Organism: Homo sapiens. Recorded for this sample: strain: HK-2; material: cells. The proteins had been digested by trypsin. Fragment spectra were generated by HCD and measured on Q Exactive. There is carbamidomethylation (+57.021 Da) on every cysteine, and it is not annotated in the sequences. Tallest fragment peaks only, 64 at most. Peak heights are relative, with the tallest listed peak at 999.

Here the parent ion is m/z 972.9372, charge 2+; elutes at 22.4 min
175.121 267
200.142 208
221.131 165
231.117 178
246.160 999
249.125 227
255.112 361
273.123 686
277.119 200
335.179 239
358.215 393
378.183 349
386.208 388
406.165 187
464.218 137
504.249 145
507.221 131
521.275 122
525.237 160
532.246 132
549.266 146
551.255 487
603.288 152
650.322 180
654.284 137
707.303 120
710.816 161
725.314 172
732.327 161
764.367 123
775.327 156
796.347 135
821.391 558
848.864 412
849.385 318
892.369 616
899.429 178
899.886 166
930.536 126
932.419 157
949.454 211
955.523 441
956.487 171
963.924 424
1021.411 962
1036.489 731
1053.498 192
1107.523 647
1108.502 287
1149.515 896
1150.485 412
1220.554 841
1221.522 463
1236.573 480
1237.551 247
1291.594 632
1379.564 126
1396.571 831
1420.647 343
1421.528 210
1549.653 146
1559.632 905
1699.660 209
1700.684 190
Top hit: GTNIYCEASQGNVSEGMK
Estimated confidence: near certain, 99%
Mods: only the fixed ones
Elemental formula: C78H125N23O31S2
Share of listed intensity explained: 43%
Cleavages seen: 13 of 17
Protein: Oncostatin-M-specific receptor subunit beta (OSMR, Q99650)
Protein positions: 210-227
Measured neutral mass: 1943.860 Da
Fragment annotation:
175.121 267 ?
200.142 208 ?
221.131 165 ?
231.117 178 ?
246.160 999 ?
249.125 227 ?
255.112 361 b(3)-H2O
273.123 686 b(3)
277.119 200 ?
335.179 239 y(3)
358.215 393 a(4)
378.183 349 ?
386.208 388 b(4)
406.165 187 ?
464.218 137 y(4)
504.249 145 ?
507.221 131 ?
521.275 122 a(5)
525.237 160 ?
532.246 132 b(5)-NH3
549.266 146 b(5)
551.255 487 y(5)
603.288 152 ?
650.322 180 y(6)
654.284 137 ?
707.303 120 ?
710.816 161 ?
725.314 172 ?
732.327 161 ?
764.367 123 y(7)
775.327 156 ?
796.347 135 ?
821.391 558 y(8)
848.864 412 ?
849.385 318 ?
892.369 616 b(8)-NH3
899.429 178 ?
899.886 166 ?
930.536 126 ?
932.419 157 y(9)-NH3
949.454 211 y(9)
955.523 441 ?
956.487 171 ?
963.924 424 prec-H2O++
1021.411 962 ?
1036.489 731 y(10)
1053.498 192 ?
1107.523 647 y(11)
1108.502 287 ?
1149.515 896 ?
1150.485 412 ?
1220.554 841 ?
1221.522 463 ?
1236.573 480 y(12)
1237.551 247 ?
1291.594 632 ?
1379.564 126 y(13)-NH3
1396.571 831 y(13)
1420.647 343 ?
1421.528 210 ?
1549.653 146 ?
1559.632 905 y(14)
1699.660 209 ?
1700.684 190 ?
Looks chimeric with: FTFEEAAKECENQDAR (2+, m/z 972.92): y(1) 175.121, y(2) 246.160, b(2) 249.125, b(4) 525.237, y(5) 603.288, b(5) 654.284, y(8) 1021.411, b(9) 1053.498, y(9) 1149.515